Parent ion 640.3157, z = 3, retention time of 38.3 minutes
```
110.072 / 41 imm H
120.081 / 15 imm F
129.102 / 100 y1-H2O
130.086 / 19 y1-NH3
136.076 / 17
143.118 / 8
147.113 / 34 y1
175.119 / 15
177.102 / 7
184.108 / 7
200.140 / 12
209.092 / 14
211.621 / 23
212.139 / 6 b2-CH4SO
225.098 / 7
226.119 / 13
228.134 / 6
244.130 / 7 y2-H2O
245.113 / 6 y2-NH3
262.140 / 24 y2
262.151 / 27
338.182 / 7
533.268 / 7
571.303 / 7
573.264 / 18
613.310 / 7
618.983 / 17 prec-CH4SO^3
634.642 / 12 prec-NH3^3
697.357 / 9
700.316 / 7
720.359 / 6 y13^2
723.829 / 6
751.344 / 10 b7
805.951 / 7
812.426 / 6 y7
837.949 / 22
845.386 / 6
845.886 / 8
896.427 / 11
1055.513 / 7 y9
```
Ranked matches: {"KM[+15.9949]GFGDVLENHNSLVDK": "strong"}
Chemical formula: C82H131N23O28S
Calculated monoisotopic mass: 1917.9255 Da
Share of listed intensity explained: 53%
Cleavages seen: 6 of 16
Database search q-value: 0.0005
Organism: Bacillus subtilis
Order taken from the database: K1-F4, G5-V7, E9-N10, H11-V15

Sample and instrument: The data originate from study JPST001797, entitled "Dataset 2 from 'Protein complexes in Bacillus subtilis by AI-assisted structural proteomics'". Biological source: Bacillus subtilis subsp. subtilis str. 168. Sample details: strain: 168; material: cell debris (insoluble fraction); treatment: in-cell crosslinking with DSSO; fraction: SCX 14. The peptides result from digestion with trypsin. Which instrument? Q Exactive HF.